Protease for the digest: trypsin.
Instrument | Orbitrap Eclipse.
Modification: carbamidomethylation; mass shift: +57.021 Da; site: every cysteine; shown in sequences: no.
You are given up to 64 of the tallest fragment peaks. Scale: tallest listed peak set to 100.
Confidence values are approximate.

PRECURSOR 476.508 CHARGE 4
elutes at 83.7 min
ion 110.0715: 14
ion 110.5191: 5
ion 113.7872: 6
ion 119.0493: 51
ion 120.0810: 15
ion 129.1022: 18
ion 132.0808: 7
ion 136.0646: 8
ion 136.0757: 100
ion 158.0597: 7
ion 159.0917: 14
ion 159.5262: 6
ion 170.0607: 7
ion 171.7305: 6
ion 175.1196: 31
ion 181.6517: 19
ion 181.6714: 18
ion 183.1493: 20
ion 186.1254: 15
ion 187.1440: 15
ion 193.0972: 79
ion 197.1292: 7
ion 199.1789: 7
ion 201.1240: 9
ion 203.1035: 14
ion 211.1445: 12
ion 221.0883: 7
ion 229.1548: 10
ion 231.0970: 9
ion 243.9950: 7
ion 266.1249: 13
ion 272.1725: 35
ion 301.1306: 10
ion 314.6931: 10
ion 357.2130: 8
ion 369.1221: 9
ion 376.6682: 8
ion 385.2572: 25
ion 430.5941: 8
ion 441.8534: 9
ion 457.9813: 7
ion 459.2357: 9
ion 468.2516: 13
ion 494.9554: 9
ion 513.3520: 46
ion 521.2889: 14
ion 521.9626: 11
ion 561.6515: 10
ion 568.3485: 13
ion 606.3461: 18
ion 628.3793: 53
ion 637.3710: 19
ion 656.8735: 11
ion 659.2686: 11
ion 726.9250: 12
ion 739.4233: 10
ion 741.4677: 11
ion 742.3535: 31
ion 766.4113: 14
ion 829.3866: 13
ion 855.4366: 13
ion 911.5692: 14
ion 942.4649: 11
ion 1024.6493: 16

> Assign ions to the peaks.
175.12 is y1 +R, 272.17 is y2 +P, 385.26 is y3 +L, 513.35 is y4 +K, 628.38 is y5 +D, 314.69 is y5++, 741.47 is y6 +I, 911.57 is y8 +GL, 1024.65 is y9 +L, 430.59 is y11+++ +HQ, 726.93 is y12++ +Y, 561.65 is y14+++ +TE, 568.35 is y10-NH3++, 193.10 is a2, 183.15 is int LP-CO, 203.10 is int TE-CO, 211.14 is int LP, 231.10 is int TE, 266.12 is int HQ, 301.13 is int YH, 357.21 is int IDK, 110.07 is Imm-H, 136.08 is Imm-Y

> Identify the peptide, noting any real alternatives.
GYTEYHQLGLIDKLPR
Reliability: confident, 99%